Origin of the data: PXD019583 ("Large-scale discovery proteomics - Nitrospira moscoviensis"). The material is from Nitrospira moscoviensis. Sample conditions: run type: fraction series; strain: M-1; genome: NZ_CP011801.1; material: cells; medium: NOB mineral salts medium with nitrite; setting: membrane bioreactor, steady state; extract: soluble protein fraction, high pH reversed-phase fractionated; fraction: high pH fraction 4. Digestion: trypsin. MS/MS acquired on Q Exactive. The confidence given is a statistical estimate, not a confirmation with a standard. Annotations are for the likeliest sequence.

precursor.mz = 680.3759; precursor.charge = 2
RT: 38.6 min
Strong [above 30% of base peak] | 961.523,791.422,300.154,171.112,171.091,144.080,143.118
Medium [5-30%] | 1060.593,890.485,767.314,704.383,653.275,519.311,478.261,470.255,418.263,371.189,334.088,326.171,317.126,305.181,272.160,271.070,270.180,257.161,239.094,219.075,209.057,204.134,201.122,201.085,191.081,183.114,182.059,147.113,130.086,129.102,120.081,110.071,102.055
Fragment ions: 147.11 y1 +K, 204.13 y2 +G, 305.18 y3 +T, 418.26 y4 +L, 519.31 y5 +T, 704.38 y7 +GQ, 791.42 y8 +S, 890.49 y9 +V, 961.52 y10 +A, 1060.59 y11 +V, 171.11 b2 +VA, 300.15 b3 +E, 470.26 b5 +VA, 129.10 y1-H2O, 130.09 y1-NH3, 143.12 a2, 272.16 a3, 201.09 int AE, 270.18 int VAV, 371.19 int AEVA, 102.06 imm(E)
Candidate: VAEVAVSGQTLTGK
Conf.: 99%
Alternative assignments: none close
Chemical formula: C58H102N16O21
Bonds covered: 11 of 13
Species: Nitrospira moscoviensis
Order not fixed by the main ion series: V1-A2, G8-Q9